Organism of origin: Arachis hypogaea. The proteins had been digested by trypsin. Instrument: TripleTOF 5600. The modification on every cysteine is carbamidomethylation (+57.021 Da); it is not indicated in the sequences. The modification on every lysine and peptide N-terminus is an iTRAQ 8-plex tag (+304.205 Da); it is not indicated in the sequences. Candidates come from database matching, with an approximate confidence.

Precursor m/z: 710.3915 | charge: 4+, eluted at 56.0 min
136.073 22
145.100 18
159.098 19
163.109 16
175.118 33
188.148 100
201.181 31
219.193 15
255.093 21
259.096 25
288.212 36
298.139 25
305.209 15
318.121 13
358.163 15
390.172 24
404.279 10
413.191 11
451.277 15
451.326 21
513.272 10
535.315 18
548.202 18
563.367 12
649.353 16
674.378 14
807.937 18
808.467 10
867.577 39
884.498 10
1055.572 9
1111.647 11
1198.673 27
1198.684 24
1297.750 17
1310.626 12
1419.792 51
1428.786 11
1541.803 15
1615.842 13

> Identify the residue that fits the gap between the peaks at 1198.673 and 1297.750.
Peak-to-peak difference 99.077; matches valine (V), residue mass 99.068.

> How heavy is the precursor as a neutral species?
The expression (m/z − 1.00728) × 4 evaluates to 2837.537 Da.

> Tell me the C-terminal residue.
Arginine (R).

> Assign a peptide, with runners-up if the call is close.
TERPLPAEVMADIEDIFKR
Reliability: very strong, 99%
Other possibilities: none

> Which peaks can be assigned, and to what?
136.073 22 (n/a)
145.100 18 (n/a)
159.098 19 (n/a)
163.109 16 (n/a)
175.118 33 (y1+)
188.148 100 (n/a)
201.181 31 (n/a)
219.193 15 (n/a)
255.093 21 (n/a)
259.096 25 (n/a)
288.212 36 (n/a)
298.139 25 (PAE internal)
305.209 15 (n/a)
318.121 13 (n/a)
358.163 15 (DIE internal)
390.172 24 (n/a)
404.279 10 (n/a)
413.191 11 (n/a)
451.277 15 (b5++)
451.326 21 (n/a)
513.272 10 (n/a)
535.315 18 (b7++)
548.202 18 (n/a)
563.367 12 (n/a)
649.353 16 (n/a)
674.378 14 (b3-NH3+)
807.937 18 (b12++)
808.467 10 (n/a)
867.577 39 (y4+)
884.498 10 (n/a)
1055.572 9 (n/a)
1111.647 11 (y6+)
1198.673 27 (b8+)
1198.684 24 (n/a)
1297.750 17 (b9+)
1310.626 12 (n/a)
1419.792 51 (prec++)
1428.786 11 (b10+)
1541.803 15 (n/a)
1615.842 13 (n/a)

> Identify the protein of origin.
NADP-dependent oxidoreductase domain-containing protein (Ahy_B02g059389, A0A445AGM3), residues 389 to 407; the same sequence is also encoded elsewhere (other genes: 1).

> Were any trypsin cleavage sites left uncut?
Cleavage did not occur after K18; the total is 1.